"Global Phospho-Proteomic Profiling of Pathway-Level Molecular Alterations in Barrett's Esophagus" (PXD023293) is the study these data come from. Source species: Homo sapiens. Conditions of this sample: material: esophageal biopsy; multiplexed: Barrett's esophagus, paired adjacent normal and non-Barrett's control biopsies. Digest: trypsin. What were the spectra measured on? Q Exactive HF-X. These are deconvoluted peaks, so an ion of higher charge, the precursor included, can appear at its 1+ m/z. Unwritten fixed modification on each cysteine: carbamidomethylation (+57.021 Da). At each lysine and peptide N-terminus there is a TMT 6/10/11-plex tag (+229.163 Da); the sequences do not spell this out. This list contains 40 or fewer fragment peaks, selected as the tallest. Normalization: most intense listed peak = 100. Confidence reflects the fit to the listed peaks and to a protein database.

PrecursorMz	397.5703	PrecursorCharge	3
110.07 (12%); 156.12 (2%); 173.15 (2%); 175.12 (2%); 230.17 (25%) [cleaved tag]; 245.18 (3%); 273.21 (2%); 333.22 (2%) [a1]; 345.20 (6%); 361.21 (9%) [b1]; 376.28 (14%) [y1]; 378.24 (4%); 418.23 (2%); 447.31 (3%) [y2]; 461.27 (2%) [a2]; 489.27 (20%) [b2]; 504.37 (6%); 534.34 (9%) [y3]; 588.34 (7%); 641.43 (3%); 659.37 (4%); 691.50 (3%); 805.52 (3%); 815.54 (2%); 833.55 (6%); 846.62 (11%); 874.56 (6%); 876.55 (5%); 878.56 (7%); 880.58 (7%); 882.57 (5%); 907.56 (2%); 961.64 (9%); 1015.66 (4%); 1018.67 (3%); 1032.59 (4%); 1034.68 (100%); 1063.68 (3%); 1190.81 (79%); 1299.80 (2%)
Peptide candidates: {"MQPASAK": "90%"}
Modified residues: only the fixed ones | Molecular formula: C46[13C]8H93N11[15N]2O14S | Calculated mass: 1189.6895 Da | Mass error: -0.3 ppm | Intensity explained: 21% | Observed mass: 1189.689 Da